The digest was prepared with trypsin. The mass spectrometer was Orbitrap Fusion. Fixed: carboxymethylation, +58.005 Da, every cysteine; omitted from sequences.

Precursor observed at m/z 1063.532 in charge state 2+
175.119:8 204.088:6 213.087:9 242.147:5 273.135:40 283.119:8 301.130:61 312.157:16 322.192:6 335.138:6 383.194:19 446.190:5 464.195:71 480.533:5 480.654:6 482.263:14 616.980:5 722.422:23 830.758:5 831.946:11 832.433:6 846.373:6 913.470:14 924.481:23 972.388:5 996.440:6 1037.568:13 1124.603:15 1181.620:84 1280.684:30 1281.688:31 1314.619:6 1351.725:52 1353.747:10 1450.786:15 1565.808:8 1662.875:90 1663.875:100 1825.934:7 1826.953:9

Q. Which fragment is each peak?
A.
175.119: y1 +R
322.192: y2 +F
722.422: y6
924.481: y8 +SD
1037.568: y9 +L
1124.603: y10 +S
1181.620: y11 +G
1280.684: y12 +V
1351.725: y13 +A
1450.786: y14 +V
1565.808: y15 +D
1662.875: y16 +P
831.946: y16++
1825.934: y17 +Y
913.470: y17++
301.130: b2 +NW
464.195: b3 +Y
846.373: b7
283.119: b2-H2O
446.190: b3-H2O
273.135: a2
213.087: int(PD)
312.157: int(PDV)
383.194: int(PDVA)
482.263: int(PDVAV)
1281.688: y12 iso1
1663.875: y16 iso1

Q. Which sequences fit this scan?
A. NWYPDVAVGSLSDSVTIFR
Assignment confidence: 99%

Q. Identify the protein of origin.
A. Integrin alpha-6 (A0A8D0U0F9), residues 484 to 502 (other genes whose proteins hold it: 34).